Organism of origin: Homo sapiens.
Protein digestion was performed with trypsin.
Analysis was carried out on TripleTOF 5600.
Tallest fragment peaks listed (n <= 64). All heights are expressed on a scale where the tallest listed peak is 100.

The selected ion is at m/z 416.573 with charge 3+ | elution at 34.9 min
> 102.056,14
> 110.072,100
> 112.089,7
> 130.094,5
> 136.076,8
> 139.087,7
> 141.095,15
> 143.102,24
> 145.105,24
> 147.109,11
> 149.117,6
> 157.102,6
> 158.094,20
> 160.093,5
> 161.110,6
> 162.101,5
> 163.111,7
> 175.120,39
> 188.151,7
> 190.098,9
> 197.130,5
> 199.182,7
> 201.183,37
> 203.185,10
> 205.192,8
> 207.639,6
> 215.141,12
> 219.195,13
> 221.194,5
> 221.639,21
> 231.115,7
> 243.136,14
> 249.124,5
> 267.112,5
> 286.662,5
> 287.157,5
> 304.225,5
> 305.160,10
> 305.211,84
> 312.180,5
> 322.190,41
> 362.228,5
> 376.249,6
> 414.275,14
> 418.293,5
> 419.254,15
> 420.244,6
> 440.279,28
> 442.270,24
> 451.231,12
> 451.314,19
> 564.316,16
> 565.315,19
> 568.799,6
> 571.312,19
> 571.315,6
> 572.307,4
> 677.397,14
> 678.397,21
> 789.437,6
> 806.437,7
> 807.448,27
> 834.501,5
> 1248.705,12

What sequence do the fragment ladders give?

For precursor m/z 416.573 and charge 3+: neutral mass 1246.697 Da.

Start at 19.018 (water plus a proton) and follow the y series from the C-terminus:
y1 175.120: +156.102 = R
y2 322.190: +147.070 = F
y3 451.231: +129.041 = E
y4 564.316: +113.085 = L/I
y5 677.397: +113.081 = L/I
y6 806.437: +129.040 = E
Subtracting the last y ion from MH+: 441.27 = H with the terminal +304.21

Here is the b series, read from the N-terminus and starting from a proton (1.007):
b1 442.270: +441.263 = H with the terminal +304.21
b2 571.315: +129.045 = E

The matching peptide is (itraq8)-HELIEFR; 1246.698 Da is its calculated mass. The mass differences alone cannot distinguish L from I.

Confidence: 99%
Fragment matches:
  175.120 y1 +R
  322.190 y2 +F
  451.231 y3 +E
  564.316 y4 +I
  677.397 y5 +L
  806.437 y6 +E
  442.270 b1 +(itraq8)-H
  221.639 b1(2+)
  571.315 b2 +E
  158.094 y1-17
  305.160 y2-17
  414.275 a1
  102.056 imm. E
  110.072 imm. H
  112.089 imm. R-17
  305.211 intact tag